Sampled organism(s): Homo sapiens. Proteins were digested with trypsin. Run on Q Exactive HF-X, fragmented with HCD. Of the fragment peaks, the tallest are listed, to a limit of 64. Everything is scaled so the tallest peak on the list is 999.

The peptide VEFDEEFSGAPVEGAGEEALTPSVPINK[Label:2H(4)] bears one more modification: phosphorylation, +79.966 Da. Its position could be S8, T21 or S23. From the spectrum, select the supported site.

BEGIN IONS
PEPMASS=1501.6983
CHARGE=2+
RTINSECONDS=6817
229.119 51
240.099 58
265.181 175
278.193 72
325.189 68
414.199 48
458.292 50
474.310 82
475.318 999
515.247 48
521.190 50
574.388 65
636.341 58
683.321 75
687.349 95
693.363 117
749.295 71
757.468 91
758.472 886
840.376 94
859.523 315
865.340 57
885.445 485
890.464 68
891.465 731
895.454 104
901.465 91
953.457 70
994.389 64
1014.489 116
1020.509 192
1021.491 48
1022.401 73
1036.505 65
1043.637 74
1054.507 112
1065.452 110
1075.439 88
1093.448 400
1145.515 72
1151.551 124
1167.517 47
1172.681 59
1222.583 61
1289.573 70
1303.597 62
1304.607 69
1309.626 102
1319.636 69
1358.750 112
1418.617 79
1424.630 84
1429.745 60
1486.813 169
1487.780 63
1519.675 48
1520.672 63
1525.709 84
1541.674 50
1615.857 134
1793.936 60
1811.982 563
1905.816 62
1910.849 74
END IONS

The location is S8: VEFDEEFS[Phospho]GAPVEGAGEEALTPSVPINK[Label:2H(4)]. It is S8, and not T21, that fits y8 at 859.523, y15 at 1486.813 and y18 at 1811.982. y7 at 758.472, y8 at 859.523 and y18 at 1811.982 can be explained by S8 but not by S23.

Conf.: 99%
Ions assigned: 229.119 [b2], 265.181 [y2], 325.189 [int PIN], 458.292 [y4-NH3], 475.318 [y4], 521.190 [int EFDE], 574.388 [y5], 749.295 [b6], 758.472 [y7], 859.523 [y8], 1022.401 [b9-H3PO4], 1043.637 [y10], 1093.448 [b10-H3PO4], 1172.681 [y11], 1289.573 [b12-H3PO4], 1358.750 [y13], 1418.617 [b13-H3PO4], 1486.813 [y15], 1615.857 [y16], 1793.936 [y18-H2O], 1811.982 [y18]